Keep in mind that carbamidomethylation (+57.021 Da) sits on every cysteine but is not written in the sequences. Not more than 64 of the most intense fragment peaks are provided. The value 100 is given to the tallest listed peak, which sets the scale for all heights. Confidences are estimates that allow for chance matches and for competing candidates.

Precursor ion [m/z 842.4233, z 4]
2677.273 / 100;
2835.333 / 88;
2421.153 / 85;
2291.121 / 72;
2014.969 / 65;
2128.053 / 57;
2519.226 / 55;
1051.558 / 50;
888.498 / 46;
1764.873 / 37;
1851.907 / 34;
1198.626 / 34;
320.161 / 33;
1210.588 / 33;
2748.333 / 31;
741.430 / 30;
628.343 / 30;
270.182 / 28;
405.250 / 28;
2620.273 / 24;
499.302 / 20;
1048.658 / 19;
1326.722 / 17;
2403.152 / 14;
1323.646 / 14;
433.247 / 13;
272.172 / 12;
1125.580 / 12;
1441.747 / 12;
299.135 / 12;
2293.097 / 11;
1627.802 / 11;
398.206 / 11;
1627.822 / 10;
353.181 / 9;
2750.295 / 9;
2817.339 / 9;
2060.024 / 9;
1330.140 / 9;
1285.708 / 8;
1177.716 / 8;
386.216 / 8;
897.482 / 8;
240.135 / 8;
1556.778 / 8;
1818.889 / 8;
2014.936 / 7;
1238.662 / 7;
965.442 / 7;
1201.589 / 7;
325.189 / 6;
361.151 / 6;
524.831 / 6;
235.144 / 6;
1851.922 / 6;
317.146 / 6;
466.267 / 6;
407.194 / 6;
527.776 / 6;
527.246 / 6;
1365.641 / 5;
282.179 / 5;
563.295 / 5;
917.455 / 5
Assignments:
* 272.172 = y2
* 386.216 = y3
* 499.302 = y4
* 628.343 = y5
* 741.430 = y6
* 888.498 = y7
* 1051.558 = y8
* 1198.626 = y9
* 1326.722 = y10
* 1441.747 = y11
* 1556.778 = y12
* 1627.802 = y13
* 1764.873 = y14
* 1851.907 = y15
* 2014.969 = y16
* 2128.053 = y17
* 2291.121 = y18
* 1210.588 = y19 2+
* 2519.226 = y20
* 2620.273 = y21
* 2748.333 = y23
* 270.182 = b3
* 433.247 = b4
* 917.455 = y15-H2O 2+
* 2403.152 = y19-NH3
* 1330.140 = y22-H2O 2+
* 2817.339 = y24-H2O
* 405.250 = a4
* 317.146 = int(SAGT)
* 320.161 = int(VGY)
* 325.189 = int(LNP)
* 407.194 = int(GYVS)
Rank 1: LVGYVSAGTVEYLYSHADDKFYFLELNPR
Chance of being right: 0.99
Mods: none
Share of listed intensity explained: 62%
Bonds covered: 23 of 28
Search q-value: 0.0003
Protein match: Biotin carboxylase (SMACR_09567, A0A8S8ZG96)
Protein positions: 347-375
Species: Sordaria macrospora
Observed mass: 3365.664 Da

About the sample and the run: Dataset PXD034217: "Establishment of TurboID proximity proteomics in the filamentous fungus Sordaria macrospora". The sample is from Sordaria macrospora. The study establishes TurboID-based proximity labeling (BioID) in the filamentous fungus Sordaria macrospora, using the STRIPAK complex interactor SCI1 as bait. Four biological replicates of a deletion strain complemented with SCI1-TurboID and four of a control strain expressing free TurboID were biotin-boosted, and biotinylated proteins were affinity-enriched and quantified label-free. Conditions of this sample: material: mycelium; medium: Sordaria Westergaard's medium with 50 nM biotin and 40 mg/L arginine; time: 4 days growth; treatment: biotin boost 10 µM, 30 min; extract: biotin affinity purification (Strep-Tactin). Proteolytic enzyme: trypsin. These spectra were measured on Q Exactive HF. Where isotope peaks gave a fragment's charge, it was converted to its singly charged m/z.